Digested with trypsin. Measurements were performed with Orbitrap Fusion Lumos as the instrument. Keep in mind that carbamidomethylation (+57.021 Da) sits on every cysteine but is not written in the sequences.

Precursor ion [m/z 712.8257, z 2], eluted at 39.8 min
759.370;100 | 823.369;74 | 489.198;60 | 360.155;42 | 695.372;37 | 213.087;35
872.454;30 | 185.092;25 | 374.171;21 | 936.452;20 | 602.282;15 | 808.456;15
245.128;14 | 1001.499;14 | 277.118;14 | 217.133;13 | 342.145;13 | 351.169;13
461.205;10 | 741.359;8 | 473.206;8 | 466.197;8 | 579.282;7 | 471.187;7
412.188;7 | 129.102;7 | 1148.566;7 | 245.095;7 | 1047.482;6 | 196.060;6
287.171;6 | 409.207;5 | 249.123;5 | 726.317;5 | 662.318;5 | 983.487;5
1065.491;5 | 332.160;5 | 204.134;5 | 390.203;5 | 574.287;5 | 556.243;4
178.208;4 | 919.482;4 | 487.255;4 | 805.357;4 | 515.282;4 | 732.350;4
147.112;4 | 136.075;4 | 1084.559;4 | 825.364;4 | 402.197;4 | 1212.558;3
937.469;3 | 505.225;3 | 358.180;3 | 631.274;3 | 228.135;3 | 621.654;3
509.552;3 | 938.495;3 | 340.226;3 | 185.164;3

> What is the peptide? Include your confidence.
DPFELPM[Oxidation]IDM[Oxidation]GK - 99%

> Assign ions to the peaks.
129.102 [y1-H2O], 147.112 [y1], 185.092 [a2], 204.134 [y2], 213.087 [b2], 217.133 [int(PF-CO)], 245.095 [int(PM[Oxidation])], 245.128 [int(PF)], 249.123 [int(FE-CO)], 277.118 [int(FE)], 287.171 [y3-CH4SO], 332.160 [a3], 342.145 [b3-H2O], 351.169 [y3], 358.180 [int(LPM[Oxidation])], 360.155 [b3], 374.171 [int(PFE)], 390.203 [int(FEL)], 402.197 [y4-CH4SO], 412.188 [y7(2+)], 461.205 [a4], 466.197 [y4], 471.187 [b4-H2O], 473.206 [int(PM[Oxidation]ID)], 487.255 [int(PFEL)], 489.198 [b4], 515.282 [y5-CH4SO], 574.287 [a5], 579.282 [y5], 602.282 [b5], 662.318 [y6-CH4SO], 726.317 [y6], 759.370 [y7-CH4SO], 805.357 [y7-H2O], 823.369 [y7], 872.454 [y8-CH4SO], 936.452 [y8], 1001.499 [y9-CH4SO], 1047.482 [y9-H2O], 1065.491 [y9], 1148.566 [y10-CH4SO], 1212.558 [y10]